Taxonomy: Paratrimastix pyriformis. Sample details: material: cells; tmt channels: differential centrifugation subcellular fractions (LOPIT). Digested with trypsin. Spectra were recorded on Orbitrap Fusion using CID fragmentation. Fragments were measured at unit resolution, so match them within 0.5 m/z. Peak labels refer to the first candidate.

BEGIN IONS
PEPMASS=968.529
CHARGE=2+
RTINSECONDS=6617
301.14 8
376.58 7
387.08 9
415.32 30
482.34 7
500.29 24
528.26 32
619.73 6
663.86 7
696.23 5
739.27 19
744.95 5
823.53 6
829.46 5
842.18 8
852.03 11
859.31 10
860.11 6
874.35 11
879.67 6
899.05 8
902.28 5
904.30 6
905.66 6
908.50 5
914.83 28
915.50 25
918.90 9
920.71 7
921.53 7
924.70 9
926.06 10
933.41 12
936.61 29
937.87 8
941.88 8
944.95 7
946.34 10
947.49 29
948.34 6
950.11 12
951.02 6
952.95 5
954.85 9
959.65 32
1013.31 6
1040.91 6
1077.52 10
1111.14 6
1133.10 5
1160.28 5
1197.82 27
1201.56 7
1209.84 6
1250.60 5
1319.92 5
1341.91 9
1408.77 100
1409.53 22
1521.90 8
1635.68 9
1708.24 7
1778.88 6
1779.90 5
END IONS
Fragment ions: 482.34 [y4], 696.23 [y6], 859.31 [y7], 1197.82 [y10], 1408.77 [y12], 1521.90 [y13], 1635.68 [y14], 415.32 [b2], 528.26 [b3], 739.27 [b5], 1077.52 [b8], 1341.91 [b10], 946.34 [b7-H2O], 947.49 [b7-NH3], 387.08 [a2], 500.29 [a3], 959.65 [p-H2O 2+], 860.11 [y7 isotope], 948.34 [b7-NH3 isotope]
Likeliest peptide: [TMT6plex]-ANLPNPQIYTLYGSR - almost certain
PTMs: a TMT 6/10/11-plex tag on the N-terminus | Calculated monoisotopic mass: 1935.0417 Da | Explained intensity: 49% | Bonds covered: 8 of 14 | Protein match: Tether containing UBX domain for GLUT4 (PAPYR_9606, A0ABQ8U7Z9) | Taxon: Paratrimastix pyriformis | Neutral mass: 1935.043 Da